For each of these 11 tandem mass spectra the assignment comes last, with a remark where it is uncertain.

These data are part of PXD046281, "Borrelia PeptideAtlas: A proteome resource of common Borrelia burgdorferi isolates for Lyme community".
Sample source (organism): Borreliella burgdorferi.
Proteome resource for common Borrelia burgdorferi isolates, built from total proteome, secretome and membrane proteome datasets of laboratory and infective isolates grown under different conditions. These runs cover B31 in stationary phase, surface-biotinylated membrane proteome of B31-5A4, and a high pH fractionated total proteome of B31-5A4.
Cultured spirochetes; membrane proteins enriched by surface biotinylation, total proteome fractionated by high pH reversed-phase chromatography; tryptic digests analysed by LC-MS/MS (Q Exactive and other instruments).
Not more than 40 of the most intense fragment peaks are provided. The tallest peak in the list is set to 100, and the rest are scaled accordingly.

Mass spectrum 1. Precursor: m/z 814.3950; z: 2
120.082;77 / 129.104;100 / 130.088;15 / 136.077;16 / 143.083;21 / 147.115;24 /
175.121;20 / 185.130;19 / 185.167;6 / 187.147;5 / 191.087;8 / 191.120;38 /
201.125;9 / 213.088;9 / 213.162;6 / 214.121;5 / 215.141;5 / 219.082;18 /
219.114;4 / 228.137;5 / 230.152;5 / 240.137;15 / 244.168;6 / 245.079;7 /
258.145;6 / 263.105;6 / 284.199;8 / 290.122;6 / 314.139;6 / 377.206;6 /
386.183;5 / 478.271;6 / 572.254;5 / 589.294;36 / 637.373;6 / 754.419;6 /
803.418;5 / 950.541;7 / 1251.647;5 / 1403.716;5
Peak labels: none
Possible sequences: unidentified
Measured neutral mass: 1626.775 Da

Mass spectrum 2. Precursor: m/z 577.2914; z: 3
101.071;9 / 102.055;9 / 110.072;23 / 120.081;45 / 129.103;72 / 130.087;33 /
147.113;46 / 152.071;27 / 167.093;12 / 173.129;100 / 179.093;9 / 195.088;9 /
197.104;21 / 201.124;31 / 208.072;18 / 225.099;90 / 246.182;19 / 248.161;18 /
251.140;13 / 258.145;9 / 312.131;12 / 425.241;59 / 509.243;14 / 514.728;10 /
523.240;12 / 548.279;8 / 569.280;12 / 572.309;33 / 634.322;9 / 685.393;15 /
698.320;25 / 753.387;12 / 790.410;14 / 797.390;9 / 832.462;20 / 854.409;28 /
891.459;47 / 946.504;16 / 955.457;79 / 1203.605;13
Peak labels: none
Possible sequences: unidentified
Measured neutral mass: 1728.852 Da

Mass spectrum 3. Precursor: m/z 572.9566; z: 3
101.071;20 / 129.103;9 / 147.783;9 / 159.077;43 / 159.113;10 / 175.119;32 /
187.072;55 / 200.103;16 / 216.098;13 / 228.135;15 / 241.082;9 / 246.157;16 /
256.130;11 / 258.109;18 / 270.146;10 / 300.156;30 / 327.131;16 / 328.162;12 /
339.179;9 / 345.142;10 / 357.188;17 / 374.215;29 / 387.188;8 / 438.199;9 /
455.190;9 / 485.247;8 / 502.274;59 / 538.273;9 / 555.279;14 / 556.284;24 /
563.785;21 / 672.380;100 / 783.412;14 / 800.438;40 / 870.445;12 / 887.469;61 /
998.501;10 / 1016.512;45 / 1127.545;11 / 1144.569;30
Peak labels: none
Possible sequences: no peptide assigned
Measured neutral mass: 1715.848 Da

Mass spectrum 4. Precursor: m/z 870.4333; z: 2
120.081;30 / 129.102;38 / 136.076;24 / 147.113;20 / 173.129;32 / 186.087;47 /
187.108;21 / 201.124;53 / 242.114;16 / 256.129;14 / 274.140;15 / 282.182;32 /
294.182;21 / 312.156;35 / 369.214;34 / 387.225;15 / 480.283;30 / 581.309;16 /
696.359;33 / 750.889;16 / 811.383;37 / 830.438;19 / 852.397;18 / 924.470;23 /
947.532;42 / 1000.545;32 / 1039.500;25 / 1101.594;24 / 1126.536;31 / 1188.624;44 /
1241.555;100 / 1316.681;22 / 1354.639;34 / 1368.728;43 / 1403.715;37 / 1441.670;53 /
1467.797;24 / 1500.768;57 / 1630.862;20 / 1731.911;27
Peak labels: none
Possible sequences: unidentified
Measured neutral mass: 1738.852 Da

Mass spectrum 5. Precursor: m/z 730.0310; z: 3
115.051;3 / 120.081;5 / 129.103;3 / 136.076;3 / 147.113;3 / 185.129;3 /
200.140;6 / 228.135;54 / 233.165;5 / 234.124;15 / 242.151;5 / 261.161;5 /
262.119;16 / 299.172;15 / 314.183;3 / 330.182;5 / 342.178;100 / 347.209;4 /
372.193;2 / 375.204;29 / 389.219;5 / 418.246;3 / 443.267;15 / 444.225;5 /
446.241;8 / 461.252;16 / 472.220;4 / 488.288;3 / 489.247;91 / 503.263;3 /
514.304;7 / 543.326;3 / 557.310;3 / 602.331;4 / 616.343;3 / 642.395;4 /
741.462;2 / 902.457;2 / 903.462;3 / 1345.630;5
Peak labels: none
Possible sequences: no reliable match
Measured neutral mass: 2187.071 Da

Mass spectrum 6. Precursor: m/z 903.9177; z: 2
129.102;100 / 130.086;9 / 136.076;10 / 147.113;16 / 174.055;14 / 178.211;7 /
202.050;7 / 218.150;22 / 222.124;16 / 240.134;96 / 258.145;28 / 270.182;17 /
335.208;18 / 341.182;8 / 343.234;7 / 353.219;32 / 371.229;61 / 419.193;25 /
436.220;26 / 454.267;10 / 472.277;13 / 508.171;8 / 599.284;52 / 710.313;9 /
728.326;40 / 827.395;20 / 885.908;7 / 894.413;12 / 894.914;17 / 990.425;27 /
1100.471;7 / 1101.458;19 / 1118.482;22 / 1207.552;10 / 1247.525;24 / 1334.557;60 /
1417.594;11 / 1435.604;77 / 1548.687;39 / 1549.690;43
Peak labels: none
Possible sequences: no confident match
Measured neutral mass: 1805.821 Da

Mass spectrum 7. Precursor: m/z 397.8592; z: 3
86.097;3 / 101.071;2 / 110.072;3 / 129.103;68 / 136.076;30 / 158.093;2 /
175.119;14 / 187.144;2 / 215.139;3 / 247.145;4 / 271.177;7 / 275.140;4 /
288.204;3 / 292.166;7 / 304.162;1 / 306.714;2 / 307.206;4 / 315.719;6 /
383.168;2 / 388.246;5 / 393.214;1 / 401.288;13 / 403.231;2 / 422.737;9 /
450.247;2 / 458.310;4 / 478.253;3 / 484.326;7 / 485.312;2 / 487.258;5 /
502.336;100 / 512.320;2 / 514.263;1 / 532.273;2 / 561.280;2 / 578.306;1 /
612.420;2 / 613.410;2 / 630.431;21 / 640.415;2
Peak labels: none
Possible sequences: unassigned
Measured neutral mass: 1190.556 Da

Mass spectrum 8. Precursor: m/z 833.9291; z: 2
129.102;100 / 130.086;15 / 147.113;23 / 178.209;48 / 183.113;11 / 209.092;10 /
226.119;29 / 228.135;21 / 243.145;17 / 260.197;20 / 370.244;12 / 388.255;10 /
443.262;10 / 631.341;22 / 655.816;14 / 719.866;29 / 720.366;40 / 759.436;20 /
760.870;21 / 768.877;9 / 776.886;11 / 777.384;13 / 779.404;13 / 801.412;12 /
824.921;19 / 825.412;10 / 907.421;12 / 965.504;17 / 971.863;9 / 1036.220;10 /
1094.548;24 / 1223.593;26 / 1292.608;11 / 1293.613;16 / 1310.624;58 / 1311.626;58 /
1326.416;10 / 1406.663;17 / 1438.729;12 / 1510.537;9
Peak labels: none
Possible sequences: unknown
Measured neutral mass: 1665.844 Da

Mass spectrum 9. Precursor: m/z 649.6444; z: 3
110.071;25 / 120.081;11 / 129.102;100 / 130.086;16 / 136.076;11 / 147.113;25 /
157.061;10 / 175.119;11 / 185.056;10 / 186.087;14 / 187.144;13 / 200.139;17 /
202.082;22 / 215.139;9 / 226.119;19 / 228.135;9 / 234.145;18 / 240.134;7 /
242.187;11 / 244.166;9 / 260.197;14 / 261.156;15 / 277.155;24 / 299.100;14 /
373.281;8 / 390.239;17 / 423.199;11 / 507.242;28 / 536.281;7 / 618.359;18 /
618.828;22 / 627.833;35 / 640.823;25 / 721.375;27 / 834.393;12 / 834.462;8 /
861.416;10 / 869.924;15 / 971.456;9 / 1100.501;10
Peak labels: none
Possible sequences: unassigned
Measured neutral mass: 1945.911 Da

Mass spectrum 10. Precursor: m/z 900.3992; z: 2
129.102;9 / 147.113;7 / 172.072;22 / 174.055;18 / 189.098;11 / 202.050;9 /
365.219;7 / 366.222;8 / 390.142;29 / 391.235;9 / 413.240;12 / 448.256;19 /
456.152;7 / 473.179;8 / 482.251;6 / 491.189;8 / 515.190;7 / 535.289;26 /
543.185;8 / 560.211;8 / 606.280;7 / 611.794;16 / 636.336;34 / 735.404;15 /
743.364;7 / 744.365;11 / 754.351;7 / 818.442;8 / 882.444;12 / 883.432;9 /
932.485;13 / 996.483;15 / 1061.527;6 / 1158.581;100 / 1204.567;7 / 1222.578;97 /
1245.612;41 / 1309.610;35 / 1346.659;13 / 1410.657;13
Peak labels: none
Possible sequences: none found
Measured neutral mass: 1798.784 Da

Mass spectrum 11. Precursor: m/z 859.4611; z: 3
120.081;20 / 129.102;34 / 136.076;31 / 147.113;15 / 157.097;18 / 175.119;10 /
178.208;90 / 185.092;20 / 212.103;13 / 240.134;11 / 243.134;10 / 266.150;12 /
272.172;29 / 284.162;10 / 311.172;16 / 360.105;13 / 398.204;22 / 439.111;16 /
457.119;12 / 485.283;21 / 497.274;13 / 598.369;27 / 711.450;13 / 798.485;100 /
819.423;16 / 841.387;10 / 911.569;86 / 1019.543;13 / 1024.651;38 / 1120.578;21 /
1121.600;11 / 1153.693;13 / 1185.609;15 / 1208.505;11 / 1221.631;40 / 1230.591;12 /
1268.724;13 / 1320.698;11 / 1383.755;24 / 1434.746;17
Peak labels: 175.119 y1 +R; 272.172 y2 +P; 485.283 y4 +NV; 598.369 y5 +L; 711.450 y6 +I; 798.485 y7 +S; 911.569 y8 +L; 1024.651 y9 +L; 1153.693 y10 +E; 1268.724 y11 +D; 1383.755 y12 +D; 243.134 int LE; 311.172 int NVP; 360.105 int DDE
Possible sequences:
- LLNIKT[Phospho]LEWDDELLSILNVPR picked at isotope +2 (85%)
- LLN[Deamidated]IKT[Phospho]LEWDDELLSILNVPR picked at isotope +1 (15%)
The 1 Da shift has two readings: isotope or deamidation.
PTMs: phosphorylation on T6
Measured neutral mass: 2575.361 Da (M+2 peak)
Order not shown by the fragments: L1-W9, N18-V19